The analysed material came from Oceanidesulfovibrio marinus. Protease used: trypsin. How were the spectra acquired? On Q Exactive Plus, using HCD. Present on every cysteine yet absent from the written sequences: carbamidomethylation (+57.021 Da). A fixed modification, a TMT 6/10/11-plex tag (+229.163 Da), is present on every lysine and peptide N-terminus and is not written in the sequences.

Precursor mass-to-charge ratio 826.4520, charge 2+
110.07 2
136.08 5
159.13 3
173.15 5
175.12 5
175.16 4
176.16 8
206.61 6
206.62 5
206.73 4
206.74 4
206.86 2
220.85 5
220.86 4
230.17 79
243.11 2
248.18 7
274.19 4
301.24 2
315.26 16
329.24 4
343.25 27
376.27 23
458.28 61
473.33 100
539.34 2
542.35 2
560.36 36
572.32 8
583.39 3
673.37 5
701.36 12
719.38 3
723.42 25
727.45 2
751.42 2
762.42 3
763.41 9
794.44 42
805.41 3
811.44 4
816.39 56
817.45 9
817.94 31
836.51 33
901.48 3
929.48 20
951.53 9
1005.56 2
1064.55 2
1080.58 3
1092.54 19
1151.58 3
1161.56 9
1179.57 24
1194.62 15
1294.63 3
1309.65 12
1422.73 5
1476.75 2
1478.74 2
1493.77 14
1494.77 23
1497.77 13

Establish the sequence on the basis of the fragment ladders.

For the precursor at m/z 826.4520 in charge state 2+, the neutral mass is 1650.889 Da.

From a start of water plus a proton (19.018), the y ions read from the C-terminal end:
y1 376.27: +357.25 = K(+229.16)
y2 473.33: +97.06 = P
y3 560.36: +87.03 = S
y4 723.42: +163.06 = Y
y5 836.51: +113.09 = L/I
y6 951.53: +115.02 = D
y7 1080.58: +129.05 = E
y8 1194.62: +114.04 = N
y9 1309.65: +115.03 = D
From the final y ion to the full peptide (MH+): 342.25 = L/I with the terminal +229.16

b ions: N-terminus first, starting mass one proton (1.007):
b1 343.25: +342.24 = L/I with the terminal +229.16
b2 458.28: +115.03 = D
b3 572.32: +114.04 = N
b4 701.36: +129.04 = E
b5 816.39: +115.03 = D
b6 929.48: +113.09 = L/I
b7 1092.54: +163.06 = Y
b8 1179.57: +87.03 = S
From the end of the b ladder to the whole peptide (MH+, less water): 454.32 = a gap that could be K(+229.16) + P

The peptide comes out as IDNEDIYSPK, calculated mass 1650.887 Da. Telling L from I takes more than these masses.

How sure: 0.99
Ion assignments:
| m/z | ion |
|---|---|
| 136.08 | immonium Y |
| 230.17 | whole tag |
| 315.26 | a1 |
| 343.25 | b1 |
| 376.27 | y1 |
| 458.28 | b2 |
| 473.33 | y2 |
| 542.35 | y3-H2O |
| 560.36 | y3 |
| 572.32 | b3 |
| 673.37 | a4 |
| 701.36 | b4 |
| 723.42 | y4 |
| 816.39 | b5 |
| 817.94 | precursor-NH3(2+) |
| 836.51 | y5 |
| 901.48 | a6 |
| 929.48 | b6 |
| 951.53 | y6 |
| 1064.55 | a7 |
| 1080.58 | y7 |
| 1092.54 | b7 |
| 1151.58 | a8 |
| 1161.56 | b8-H2O |
| 1179.57 | b8 |
| 1194.62 | y8 |
| 1309.65 | y9 |